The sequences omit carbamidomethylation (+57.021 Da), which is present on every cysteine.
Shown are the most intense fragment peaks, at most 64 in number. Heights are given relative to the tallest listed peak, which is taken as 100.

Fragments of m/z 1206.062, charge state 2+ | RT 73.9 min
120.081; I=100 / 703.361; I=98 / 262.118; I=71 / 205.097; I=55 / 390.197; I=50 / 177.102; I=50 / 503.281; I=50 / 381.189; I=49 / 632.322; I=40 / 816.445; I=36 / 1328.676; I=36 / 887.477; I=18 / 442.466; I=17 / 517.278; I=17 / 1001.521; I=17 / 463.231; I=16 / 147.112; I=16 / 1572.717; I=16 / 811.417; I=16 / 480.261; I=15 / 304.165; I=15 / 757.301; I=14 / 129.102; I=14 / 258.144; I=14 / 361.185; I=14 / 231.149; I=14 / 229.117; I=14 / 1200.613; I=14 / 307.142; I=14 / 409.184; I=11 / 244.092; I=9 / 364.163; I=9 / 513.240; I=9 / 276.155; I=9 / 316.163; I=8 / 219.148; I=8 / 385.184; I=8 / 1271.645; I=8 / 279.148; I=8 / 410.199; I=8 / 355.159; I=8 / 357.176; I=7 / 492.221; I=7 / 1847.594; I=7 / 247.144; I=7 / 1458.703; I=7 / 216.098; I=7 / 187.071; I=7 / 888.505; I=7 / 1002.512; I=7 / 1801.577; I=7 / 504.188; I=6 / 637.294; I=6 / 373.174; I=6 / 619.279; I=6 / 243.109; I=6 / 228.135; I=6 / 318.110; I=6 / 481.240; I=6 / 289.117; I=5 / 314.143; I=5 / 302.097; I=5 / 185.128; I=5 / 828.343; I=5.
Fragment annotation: 147.112 [y1 +K] | 276.155 [y2 +E] | 390.197 [y3 +N] | 503.281 [y4 +L] | 632.322 [y5 +E] | 703.361 [y6 +A] | 816.445 [y7 +I] | 887.477 [y8 +A] | 1001.521 [y9 +N] | 1200.613 [y11 +AQ] | 1271.645 [y12 +A] | 1328.676 [y13 +G] | 205.097 [b2 +GF] | 262.118 [b3 +G] | 409.184 [b4 +F] | 637.294 [b6 +VE] | 129.102 [y1-H2O] | 258.144 [y2-H2O] | 373.174 [y3-NH3] | 619.279 [b6-H2O] | 177.102 [a2] | 381.189 [a4] | 185.128 [int AI] | 187.071 [int AD] | 216.098 [int NE-CO] | 219.148 [int FV-CO] | 228.135 [int LN] | 229.117 [int VE] | 243.109 [int QN] | 244.092 [int NE] | 247.144 [int FV] | 302.097 [int DEG] | 304.165 [int GFV] | 314.143 [int AQN] | 318.110 [int MAD] | 357.176 [int ELN] | 385.184 [int AAQN] | 120.081 [imm. F]
Interpretation: GFGFVEMADEGAAQNAIAELNEK
Probability correct: 0.99
Not ruled out: nothing close
Mods: none
Molecular formula: C104H159N27O37S
Monoisotopic mass: 2410.1111 Da
Intensity explained: 77%
Cleavages seen: 16 of 22
From protein: RRM domain-containing protein (HMPREF9195_00380, A0AA87TFL9)
Protein positions: 45-67
Neutral mass: 2410.109 Da
Residues the ladder does not order: G1-F2, V5-E6, M7-E10, A13-Q14

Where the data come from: The sample: material: cell pellet. The enzyme used for digestion was trypsin. The instrument was Q Exactive.